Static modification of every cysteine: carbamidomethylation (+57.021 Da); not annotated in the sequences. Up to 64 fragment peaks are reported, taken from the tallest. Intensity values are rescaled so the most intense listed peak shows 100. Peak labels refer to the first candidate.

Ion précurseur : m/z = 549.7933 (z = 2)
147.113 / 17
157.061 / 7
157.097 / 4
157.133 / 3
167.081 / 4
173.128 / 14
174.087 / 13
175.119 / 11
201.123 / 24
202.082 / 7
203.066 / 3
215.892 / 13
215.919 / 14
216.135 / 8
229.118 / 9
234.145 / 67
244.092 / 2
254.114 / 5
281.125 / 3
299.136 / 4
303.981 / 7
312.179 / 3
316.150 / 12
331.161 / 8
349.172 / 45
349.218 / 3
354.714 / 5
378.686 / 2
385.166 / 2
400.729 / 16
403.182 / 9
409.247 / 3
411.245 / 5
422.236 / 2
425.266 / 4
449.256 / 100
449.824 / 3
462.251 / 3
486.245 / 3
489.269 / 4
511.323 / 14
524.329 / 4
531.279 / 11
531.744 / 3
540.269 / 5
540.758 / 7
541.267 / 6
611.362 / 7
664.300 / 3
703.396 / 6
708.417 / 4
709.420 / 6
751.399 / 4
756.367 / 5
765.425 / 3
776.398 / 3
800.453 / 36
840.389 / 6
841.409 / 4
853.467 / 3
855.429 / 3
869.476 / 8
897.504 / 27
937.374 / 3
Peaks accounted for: 147.11 y1 | 174.09 a2 | 202.08 b2 | 281.13 b3-H2O | 299.14 b3 | 400.73 y7^2 | 409.25 internal PPTI | 449.26 y8^2 | 489.27 y4 | 703.40 y6 | 800.45 y7 | 897.50 y8
First choice: NSPPTIVQDK
Confidence: high
Modifications: none; Calculated monoisotopic mass: 1097.5717 Da; Cleavages seen: 5 of 9; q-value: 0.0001; Measured neutral mass: 1097.572 Da; Order not fixed by the main ion series: N1-S2, T5-I6, V7-D9

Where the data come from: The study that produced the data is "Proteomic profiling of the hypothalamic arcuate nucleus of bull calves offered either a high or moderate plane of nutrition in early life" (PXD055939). Species of origin: Bos taurus. Sample conditions: material: hypothalamic arcuate nucleus. Protease: trypsin. Acquired on Q Exactive HF with HCD.